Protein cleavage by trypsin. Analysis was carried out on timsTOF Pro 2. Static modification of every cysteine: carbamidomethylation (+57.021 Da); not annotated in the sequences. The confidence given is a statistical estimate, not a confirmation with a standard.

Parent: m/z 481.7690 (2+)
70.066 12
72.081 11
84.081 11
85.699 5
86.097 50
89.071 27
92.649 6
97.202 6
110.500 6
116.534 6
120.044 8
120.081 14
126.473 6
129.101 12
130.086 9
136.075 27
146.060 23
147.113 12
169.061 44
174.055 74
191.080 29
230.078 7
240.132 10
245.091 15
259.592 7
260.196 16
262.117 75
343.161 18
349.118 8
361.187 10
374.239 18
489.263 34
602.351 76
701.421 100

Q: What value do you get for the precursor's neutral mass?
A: 961.523 Da, the result of (m/z minus 1.00728) times 2.

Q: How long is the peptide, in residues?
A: Residue count: 8.

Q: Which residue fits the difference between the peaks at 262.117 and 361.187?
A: The difference is 99.070, which corresponds to valine (V), residue mass 99.068.

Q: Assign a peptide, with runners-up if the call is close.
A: NFVIDNIK
Match confidence: 99%

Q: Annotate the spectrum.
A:
V immonium 72.081
K-NH3 immonium 84.081
L/I immonium 86.097
F immonium 120.081
y1-H2O 129.101
y1-NH3 130.086
y1 147.113
DN internal 230.078
b2-NH3 245.091
y2 260.196
b2 262.117
IDN internal 343.161
b3 361.187
y3 374.239
y4 489.263
y5 602.351
y6 701.421

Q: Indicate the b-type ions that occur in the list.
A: b2 and b3.

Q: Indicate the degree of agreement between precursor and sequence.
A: theoretical_mz=481.7689; error=+0.2 ppm.

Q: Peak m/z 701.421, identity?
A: That peak, m/z 701.421, is y6: the last 6 residues (VIDNIK), charge 1+.

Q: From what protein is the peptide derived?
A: Calponin-homology (CH) domain-containing protein (GSPATT00032787001, A0BWL8), residues 2826 to 2833.